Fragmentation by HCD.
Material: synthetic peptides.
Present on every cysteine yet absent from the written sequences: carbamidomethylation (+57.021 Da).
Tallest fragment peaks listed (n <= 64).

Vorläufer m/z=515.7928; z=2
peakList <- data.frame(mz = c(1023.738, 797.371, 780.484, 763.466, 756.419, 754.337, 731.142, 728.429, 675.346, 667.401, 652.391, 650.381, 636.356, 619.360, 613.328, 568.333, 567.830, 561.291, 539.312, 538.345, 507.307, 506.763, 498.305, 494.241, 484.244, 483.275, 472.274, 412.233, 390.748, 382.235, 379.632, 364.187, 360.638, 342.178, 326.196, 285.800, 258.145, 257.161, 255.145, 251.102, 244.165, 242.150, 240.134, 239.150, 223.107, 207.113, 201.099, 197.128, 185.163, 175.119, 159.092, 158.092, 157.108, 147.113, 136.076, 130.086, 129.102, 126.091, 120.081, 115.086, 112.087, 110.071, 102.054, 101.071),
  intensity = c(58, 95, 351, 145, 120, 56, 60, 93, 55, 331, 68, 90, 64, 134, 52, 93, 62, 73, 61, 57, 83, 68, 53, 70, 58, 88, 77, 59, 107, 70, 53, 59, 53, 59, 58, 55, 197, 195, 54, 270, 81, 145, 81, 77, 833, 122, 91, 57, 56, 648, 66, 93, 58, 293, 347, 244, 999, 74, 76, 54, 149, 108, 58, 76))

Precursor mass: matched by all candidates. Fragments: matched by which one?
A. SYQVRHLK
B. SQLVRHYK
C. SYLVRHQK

Option C, SYLVRHQK. Matched b and y ions per candidate: 5 for A, 2 for B and 11 for C.

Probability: 99%
Peak annotations: 147.113 (y1) | 412.233 (y3) | 568.333 (y4) | 667.401 (y5) | 780.484 (y6) | 390.748 (y6^2) | 472.274 (y7^2) | 251.102 (b2) | 364.187 (b3) | 619.360 (b5) | 756.419 (b6) | 129.102 (y1-H2O) | 130.086 (y1-NH3) | 257.161 (y2-H2O) | 258.145 (y2-NH3) | 650.381 (y5-NH3) | 763.466 (y6-NH3) | 382.235 (y6-NH3^2) | 223.107 (a2) | 101.071 (imm(Q)) | 110.071 (imm(H)) | 112.087 (imm(R-NH3)) | 136.076 (imm(Y))